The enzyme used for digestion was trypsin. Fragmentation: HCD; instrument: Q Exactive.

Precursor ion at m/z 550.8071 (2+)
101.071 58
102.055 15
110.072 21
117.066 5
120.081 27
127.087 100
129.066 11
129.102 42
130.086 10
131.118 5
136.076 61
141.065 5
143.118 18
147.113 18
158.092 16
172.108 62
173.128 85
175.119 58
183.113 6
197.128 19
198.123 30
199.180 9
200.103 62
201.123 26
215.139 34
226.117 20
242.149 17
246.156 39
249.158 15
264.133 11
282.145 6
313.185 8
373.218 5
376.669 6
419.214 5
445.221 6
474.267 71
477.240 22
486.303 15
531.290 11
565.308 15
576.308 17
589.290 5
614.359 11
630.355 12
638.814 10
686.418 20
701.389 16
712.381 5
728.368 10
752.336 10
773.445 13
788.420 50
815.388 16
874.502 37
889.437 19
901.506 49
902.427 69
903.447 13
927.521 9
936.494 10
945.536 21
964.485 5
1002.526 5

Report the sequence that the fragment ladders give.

For precursor m/z 550.8071 and charge 2+: neutral mass 1099.600 Da.

y series from the C-terminal end, starting value H2O + H+ (19.018):
y1 175.119: +156.101 = R
y2 246.156: +71.037 = A
y 531.290: +285.134 = a gap that could be E + R, or V + W
y 630.355: +99.065 = V
y 701.389: +71.034 = A
y 788.420: +87.031 = S
y 901.506: +113.086 = L/I
Step from the final y ion to the whole peptide (MH+): 199.10 = a gap that could be A + Q

The b ions, taken from the N-terminus, build up from a proton (1.007):
b1 129.066: +128.059 = A with the terminal +57.02
b2 200.103: +71.037 = A
b3 313.185: +113.082 = L/I

Together the steps give (cam)-AALSAV{285.134}AR, with each open stretch written as its mass. Leu and Ile weigh the same, so both are written L.

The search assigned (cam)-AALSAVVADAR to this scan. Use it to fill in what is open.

VAD weighs 285.132, for the gap of 285.134.
Its calculated mass is 1099.599 Da, and the precursor gives 1099.600.

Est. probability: 0.85
Fragment matches: 101.07: a1, 129.07: b1, 158.09: y1-NH3, 172.11: a2, 175.12: y1, 200.10: b2, 246.16: y2, 313.19: b3, 531.29: y5, 630.36: y6, 701.39: y7, 788.42: y8, 901.51: y9